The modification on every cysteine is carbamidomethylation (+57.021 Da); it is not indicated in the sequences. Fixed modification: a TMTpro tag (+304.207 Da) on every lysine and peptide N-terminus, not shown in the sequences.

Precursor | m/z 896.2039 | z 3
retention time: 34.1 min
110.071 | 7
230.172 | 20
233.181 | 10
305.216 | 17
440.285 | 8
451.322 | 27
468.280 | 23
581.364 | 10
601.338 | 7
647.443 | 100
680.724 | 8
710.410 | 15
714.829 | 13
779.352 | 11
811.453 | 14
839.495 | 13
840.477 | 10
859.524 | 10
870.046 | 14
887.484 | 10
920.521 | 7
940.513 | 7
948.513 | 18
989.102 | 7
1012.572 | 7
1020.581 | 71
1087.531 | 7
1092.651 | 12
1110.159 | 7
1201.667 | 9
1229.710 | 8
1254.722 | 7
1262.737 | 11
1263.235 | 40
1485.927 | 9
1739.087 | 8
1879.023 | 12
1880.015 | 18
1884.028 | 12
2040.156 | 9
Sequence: YLETHPRPPKPDPVK (confidence 99%)
Monoisotopic mass: 2685.5788 Da | Share of listed intensity explained: 65% | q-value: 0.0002 | Protein match: Metastasis-associated protein MTA1 (MTA1, Q13330) | Neutral mass: 2685.590 Da
Matched peaks: imm H = 110.07; tag ion = 305.22; a(1) = 440.29; y(1) = 451.32; b(1) = 468.28; b(2) = 581.36; b(7)^2 = 601.34; y(3) = 647.44; b(3) = 710.41; b(4) = 811.45; int(PPKPD) = 839.50; y(5) = 859.52; y(10)^2 = 870.05; a(5) = 920.52; b(5) = 948.51; y(12)^2 = 989.10; b(12)^2 = 1020.58; y(14)^2 = 1110.16; b(7) = 1201.67; y(8) = 1485.93; y(10) = 1739.09; b(12) = 2040.16

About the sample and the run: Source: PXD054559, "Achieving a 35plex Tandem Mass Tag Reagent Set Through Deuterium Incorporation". This sample is of Homo sapiens origin. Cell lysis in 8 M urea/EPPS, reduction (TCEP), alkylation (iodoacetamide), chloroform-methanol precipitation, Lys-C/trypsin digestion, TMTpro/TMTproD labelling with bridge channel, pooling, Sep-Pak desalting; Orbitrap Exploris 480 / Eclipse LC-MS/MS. The sample: material: cells. For digestion, trypsin was used. How were the ions fragmented? By HCD.